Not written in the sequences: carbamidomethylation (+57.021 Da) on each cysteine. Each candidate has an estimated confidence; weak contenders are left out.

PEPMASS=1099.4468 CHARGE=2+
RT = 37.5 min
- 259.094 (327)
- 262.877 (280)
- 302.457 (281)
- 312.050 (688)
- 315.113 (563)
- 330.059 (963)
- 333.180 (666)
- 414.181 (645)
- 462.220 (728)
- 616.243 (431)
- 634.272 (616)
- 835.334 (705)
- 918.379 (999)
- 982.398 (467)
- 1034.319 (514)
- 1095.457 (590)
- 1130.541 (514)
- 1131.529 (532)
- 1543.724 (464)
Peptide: SGTDDDPGCVVIM[+15.9949]SNGDEGEK (fairly high, 90%)
Chemical formula: C85H136N24O40S2; Error: +0.2 ppm; Explained intensity: 50%; Cleavages seen: 5 of 20; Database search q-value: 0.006; Precursor neutral mass: 2196.879 Da
Annotated peaks:
- 259.094 (327) <none>
- 262.877 (280) <none>
- 302.457 (281) <none>
- 312.050 (688) <none>
- 315.113 (563) <PGC internal>
- 330.059 (963) <none>
- 333.180 (666) <y(3)>
- 414.181 (645) <PGCV internal>
- 462.220 (728) <y(4)>
- 616.243 (431) <none>
- 634.272 (616) <y(6)>
- 835.334 (705) <y(8)>
- 918.379 (999) <y(9)-CH4SO>
- 982.398 (467) <none>
- 1034.319 (514) <none>
- 1095.457 (590) <y(10)>
- 1130.541 (514) <none>
- 1131.529 (532) <none>
- 1543.724 (464) <none>

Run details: Enzyme used for proteolysis: trypsin.